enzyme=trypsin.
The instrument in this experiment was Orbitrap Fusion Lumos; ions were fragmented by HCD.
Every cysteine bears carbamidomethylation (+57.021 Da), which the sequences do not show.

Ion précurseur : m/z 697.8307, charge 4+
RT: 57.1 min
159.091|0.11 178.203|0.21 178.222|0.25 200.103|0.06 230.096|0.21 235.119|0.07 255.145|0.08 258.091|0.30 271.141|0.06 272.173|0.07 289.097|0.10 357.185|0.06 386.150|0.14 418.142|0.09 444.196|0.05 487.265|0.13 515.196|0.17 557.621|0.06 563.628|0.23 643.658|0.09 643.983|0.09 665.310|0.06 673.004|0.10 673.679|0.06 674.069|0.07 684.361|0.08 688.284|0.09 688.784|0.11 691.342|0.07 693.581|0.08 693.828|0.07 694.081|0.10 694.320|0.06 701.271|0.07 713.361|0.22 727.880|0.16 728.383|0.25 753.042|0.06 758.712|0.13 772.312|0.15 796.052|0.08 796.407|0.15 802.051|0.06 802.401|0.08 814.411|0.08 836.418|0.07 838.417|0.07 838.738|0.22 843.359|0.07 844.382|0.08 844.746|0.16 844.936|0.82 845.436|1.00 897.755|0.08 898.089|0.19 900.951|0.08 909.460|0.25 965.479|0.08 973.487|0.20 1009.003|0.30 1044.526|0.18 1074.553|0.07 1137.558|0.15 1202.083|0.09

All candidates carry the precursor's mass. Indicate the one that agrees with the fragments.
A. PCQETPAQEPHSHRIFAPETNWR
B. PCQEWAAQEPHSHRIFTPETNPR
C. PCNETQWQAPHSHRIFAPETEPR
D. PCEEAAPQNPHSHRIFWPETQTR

B
The number of matched b and y ions is 7 for A, 26 for B, 3 for C and 2 for D.

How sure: confident, 99%
Fragment matches: y2 = 272.173; y4 = 487.265; y6 = 713.361; y6(2+) = 357.185; y7 = 814.411; y9 = 1074.553; y11(2+) = 684.361; y12(2+) = 727.880; y13(2+) = 796.407; y14(2+) = 844.936; y14(3+) = 563.628; y15(2+) = 909.460; y16(2+) = 973.487; y17(2+) = 1009.003; y17(3+) = 673.004; y18(2+) = 1044.526; y19(2+) = 1137.558; y19(3+) = 758.712; y20(2+) = 1202.083; y22(3+) = 897.755; b2 = 258.091; b3 = 386.150; b4 = 515.196; b5 = 701.271; b6 = 772.312; b7 = 843.359; y2-17 = 255.145; y14-17(2+) = 836.418; y15-17(2+) = 900.951; a2 = 230.096; parent-17(4+) = 693.581; internal AQ = 200.103; internal PH = 235.119; internal AAQ = 271.141; internal CQ = 289.097; internal CQE = 418.142; W immonium = 159.091; parent-17(4+) isotope = 693.828; parent-17(4+) 2nd isotope = 694.081; y12(2+) isotope = 728.383; y14(2+) isotope = 845.436; y22(3+) isotope = 898.089